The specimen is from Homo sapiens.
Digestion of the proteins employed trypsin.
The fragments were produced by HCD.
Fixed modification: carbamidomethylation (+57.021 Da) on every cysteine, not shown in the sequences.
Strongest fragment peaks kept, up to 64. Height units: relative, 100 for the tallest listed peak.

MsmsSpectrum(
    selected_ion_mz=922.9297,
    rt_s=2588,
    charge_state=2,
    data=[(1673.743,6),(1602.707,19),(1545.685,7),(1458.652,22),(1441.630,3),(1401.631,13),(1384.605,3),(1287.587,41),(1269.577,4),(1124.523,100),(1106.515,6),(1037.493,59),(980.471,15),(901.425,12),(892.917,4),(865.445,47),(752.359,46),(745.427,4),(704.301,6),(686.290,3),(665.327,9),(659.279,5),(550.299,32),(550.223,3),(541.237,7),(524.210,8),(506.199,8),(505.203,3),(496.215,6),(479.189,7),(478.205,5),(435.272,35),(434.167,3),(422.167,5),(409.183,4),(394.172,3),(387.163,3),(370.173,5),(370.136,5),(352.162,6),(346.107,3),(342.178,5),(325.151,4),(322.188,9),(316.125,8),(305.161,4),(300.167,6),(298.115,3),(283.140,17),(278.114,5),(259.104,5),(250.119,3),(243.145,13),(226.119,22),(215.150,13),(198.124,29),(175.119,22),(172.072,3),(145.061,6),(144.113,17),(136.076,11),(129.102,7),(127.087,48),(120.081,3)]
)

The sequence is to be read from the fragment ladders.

The 2+ precursor at m/z 922.9297 corresponds to a neutral mass of 1843.845 Da.

y series (read from the C-terminus; start 19.018, water plus a proton):
y1 175.119: +156.101 = R
y2 322.188: +147.069 = F
y3 435.272: +113.084 = L/I
y4 550.299: +115.027 = D
y5 665.327: +115.028 = D
y6 752.359: +87.032 = S
y7 865.445: +113.086 = L/I
y8 980.471: +115.026 = D
y9 1037.493: +57.022 = G
y10 1124.523: +87.030 = S
y11 1287.587: +163.064 = Y
y12 1401.631: +114.044 = N
y13 1458.652: +57.021 = G
y14 1545.685: +87.033 = S
y15 1602.707: +57.022 = G
y16 1673.743: +71.036 = A
End of the y ladder to MH+: 171.11 = K with the terminal +43.01

The b series goes from the N-terminus, and its starting value is a proton (1.007):
b2 243.145: +242.138 = perhaps E + L/I, or K + N (order unknown)
b3 300.167: +57.022 = G

With a calculated mass of 1843.834 Da, (carb)-KAGSGNYSGDISDDLFR is the matched peptide. Caveat: nothing in these steps tells L from I.

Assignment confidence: 99%
Fragment ions:
- imm(F), 120.08
- imm(Y), 136.08
- a1, 144.11
- int. GS, 145.06
- int. GN, 172.07
- y1, 175.12
- a2, 215.15
- b2-NH3, 226.12
- b2, 243.15
- int. NY-CO, 250.12
- int. SGN, 259.10
- int. NY, 278.11
- b3-NH3, 283.14
- b3, 300.17
- y2-NH3, 305.16
- int. GSGN, 316.13
- y2, 322.19
- b4-NH3, 370.17
- int. SGNY, 422.17
- y3, 435.27
- b6-NH3, 541.24
- y4, 550.30
- y5, 665.33
- b7-NH3, 704.30
- y6, 752.36
- y7, 865.45
- y8, 980.47
- y9, 1037.49
- y10-H2O, 1106.52
- y10, 1124.52
- y11-H2O, 1269.58
- y11, 1287.59
- y12-NH3, 1384.61
- y12, 1401.63
- y13-NH3, 1441.63
- y13, 1458.65
- y14, 1545.69
- y15, 1602.71
- y16, 1673.74